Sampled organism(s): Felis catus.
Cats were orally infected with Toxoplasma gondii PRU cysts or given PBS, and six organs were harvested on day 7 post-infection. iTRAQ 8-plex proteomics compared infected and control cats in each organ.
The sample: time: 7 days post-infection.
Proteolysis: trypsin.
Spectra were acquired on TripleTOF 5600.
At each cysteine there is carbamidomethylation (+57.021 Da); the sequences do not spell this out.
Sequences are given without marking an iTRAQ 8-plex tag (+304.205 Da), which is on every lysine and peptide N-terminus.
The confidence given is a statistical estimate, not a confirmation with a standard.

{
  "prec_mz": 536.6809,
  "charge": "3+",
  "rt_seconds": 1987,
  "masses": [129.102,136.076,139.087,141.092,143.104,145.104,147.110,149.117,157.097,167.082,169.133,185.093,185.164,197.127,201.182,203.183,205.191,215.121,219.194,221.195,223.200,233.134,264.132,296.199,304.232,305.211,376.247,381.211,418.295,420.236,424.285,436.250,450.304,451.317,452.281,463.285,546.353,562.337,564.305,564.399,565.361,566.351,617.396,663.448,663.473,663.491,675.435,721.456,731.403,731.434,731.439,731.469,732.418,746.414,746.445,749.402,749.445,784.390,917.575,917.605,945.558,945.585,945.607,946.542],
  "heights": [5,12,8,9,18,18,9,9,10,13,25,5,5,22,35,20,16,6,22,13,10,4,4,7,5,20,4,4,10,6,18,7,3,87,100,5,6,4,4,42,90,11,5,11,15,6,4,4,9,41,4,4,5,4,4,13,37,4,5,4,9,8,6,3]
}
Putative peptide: FLPSPVVIK
Confidence: very strong
Mods: only the fixed ones | Intensity explained: 54% | Cleavages seen: 6 of 8 | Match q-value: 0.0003 | Protein match: Cullin family profile domain-containing protein (CUL3, A0ABI7YR21) | Position in protein: 776-784 | Measured neutral mass: 1607.021 Da | Stretches of unproven order: P3-S4, P5-V6
Ions assigned: b1 at 452.281 | b2 at 565.361 | y1 at 451.317 | y2 at 564.399 | b4 at 749.445 | internal-PV-CO at 169.133 | internal-PV at 197.127 | cleaved tag at 305.211 | a1 at 424.285 | y3 at 663.473 | internal-PS-H2O at 167.082 | internal-PS-CO at 157.097 | b6 at 945.558 | internal-PS at 185.093 | a6 at 917.575 | a4 at 721.456 | internal-PSPV at 381.211 | b4-H2O at 731.439